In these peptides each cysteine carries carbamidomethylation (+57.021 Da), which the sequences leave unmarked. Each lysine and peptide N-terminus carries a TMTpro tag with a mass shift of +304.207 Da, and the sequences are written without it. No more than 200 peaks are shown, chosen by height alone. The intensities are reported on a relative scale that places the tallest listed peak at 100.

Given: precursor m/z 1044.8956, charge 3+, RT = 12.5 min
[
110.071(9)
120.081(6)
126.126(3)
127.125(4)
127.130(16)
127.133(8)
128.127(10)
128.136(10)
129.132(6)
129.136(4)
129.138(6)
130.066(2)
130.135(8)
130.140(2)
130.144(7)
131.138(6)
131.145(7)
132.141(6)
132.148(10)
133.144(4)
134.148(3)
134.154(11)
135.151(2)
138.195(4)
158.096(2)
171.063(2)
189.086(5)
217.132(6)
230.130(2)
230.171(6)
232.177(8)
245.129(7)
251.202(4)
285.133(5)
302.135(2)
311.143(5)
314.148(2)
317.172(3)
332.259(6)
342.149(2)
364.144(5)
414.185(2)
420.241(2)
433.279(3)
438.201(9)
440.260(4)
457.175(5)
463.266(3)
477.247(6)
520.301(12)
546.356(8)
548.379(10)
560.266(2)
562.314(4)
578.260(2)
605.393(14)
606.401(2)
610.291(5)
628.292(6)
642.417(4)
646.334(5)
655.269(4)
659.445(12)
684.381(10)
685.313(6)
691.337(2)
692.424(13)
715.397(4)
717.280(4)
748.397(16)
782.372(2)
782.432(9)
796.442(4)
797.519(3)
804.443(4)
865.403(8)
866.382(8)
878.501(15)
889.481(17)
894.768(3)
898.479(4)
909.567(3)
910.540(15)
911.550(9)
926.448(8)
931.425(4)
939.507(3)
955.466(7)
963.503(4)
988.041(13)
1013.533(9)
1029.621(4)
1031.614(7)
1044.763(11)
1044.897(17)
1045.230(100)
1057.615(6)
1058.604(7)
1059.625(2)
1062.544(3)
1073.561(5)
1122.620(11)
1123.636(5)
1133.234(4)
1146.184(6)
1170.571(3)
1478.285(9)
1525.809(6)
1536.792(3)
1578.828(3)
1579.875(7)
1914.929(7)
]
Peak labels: immonium H (110.071), immonium F (120.081), reporter ion (126.126), reporter ion (127.125), reporter ion (127.130), reporter ion (127.133), reporter ion (128.127), reporter ion (128.136), reporter ion (129.132), reporter ion (129.136), reporter ion (129.138), reporter ion (130.135), reporter ion (130.140), reporter ion (130.144), reporter ion (131.138), reporter ion (131.145), reporter ion (132.141), reporter ion (132.148), reporter ion (133.144), reporter ion (134.148), reporter ion (134.154), reporter ion (135.151), b1 (433.279), internal PPDQ (438.201), b6-H2O^2+ (520.301), b2 (546.356), y2 (548.379), y3 (605.393), y3 iso1 (606.401), b3-NH3 (642.417), b3 (659.445), y4 (692.424), b11^2+ (804.443), y5 (878.501), b13-H2O^2+ (889.481), b13^2+ (898.479), b5 (910.540), b5 iso1 (911.550), a6 (1029.621), precursor^3+ (1044.897), b6 (1057.615), y7 (1122.620), y12 (1525.809)
Potential peptides:
- QLLHNFPPDQLTSSGAPFWSGPK (very high, 99%)
PTMs: only the fixed ones | Explained intensity: 44% | Bonds covered: 12 of 22 | Protein match: Ubiquitin-like modifier-activating enzyme 1 (UBA1, P22314) | Residues: 724-746 | Organism: Homo sapiens | Precursor neutral mass: 3131.665 Da | Order taken from the database: H4-N5, P7-L11, T12-S13, S14-A16, P17-F18, P22-K23

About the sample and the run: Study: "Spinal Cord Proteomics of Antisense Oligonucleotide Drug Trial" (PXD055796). Organism of origin: Homo sapiens. Sample conditions: run type: fraction series; material: spinal cord tissue; extract: high-pH reversed-phase peptide fraction; fraction: 28. Enzyme used for proteolysis: trypsin. Fragmentation was carried out by HCD, with Orbitrap Astral as the instrument.